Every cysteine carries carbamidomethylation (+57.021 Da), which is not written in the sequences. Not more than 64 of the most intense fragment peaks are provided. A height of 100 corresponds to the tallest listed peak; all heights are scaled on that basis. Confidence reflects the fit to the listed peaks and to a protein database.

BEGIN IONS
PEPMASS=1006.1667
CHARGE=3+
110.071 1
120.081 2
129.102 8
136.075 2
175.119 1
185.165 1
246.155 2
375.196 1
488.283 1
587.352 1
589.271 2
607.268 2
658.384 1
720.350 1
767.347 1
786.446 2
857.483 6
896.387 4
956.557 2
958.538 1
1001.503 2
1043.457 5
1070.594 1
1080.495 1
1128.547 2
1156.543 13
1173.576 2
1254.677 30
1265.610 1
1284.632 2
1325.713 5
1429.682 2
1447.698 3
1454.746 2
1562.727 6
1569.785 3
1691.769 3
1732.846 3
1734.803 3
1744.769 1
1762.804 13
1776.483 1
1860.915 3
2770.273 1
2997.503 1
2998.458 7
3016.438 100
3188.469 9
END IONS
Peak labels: 175.119 y1+; 246.155 y2+; 375.196 y3+; 488.283 y4+; 587.352 y5+; 658.384 y6+; 786.446 y7+; 857.483 y8+; 956.557 y9+; 1070.594 y10+; 1254.677 y12+; 1325.713 y13+; 1454.746 y14+; 1569.785 y15+; 1732.846 y16+; 767.347 b7+; 896.387 b8+; 1043.457 b9+; 1156.543 b10+; 1284.632 b11+; 1447.698 b12+; 1562.727 b13+; 1691.769 b14+; 1762.804 b15+; 1080.495 b19++; 1429.682 b12-H2O+; 1128.547 a10+; 1734.803 a15+; 120.081 Imm-F; 136.075 Imm-Y
Proposed peptide: GRASYTMEFLKYDEAPSNVAQAVIEAR
P(correct): 99%
Could also be: none
Calculated monoisotopic mass: 3015.4760 Da
Precursor mass error: +0.7 ppm
Share of listed intensity explained: 46%
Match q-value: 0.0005
Stretches of unproven order: G1-M7, P16-S17

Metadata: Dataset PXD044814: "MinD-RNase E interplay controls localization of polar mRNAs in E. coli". The sample under study is from Escherichia coli. Sample conditions: strain: chi1488 (minicell-producing); material: minicells (cell poles); extract: anti-GFP pull-down of MS2-GFP-bound RNA, on-bead tryptic digest. The proteins were cleaved with trypsin. Measurements were performed with Q Exactive Plus as the instrument. Processing: isotope clusters collapsed and converted to charge 1; other peaks left as measured.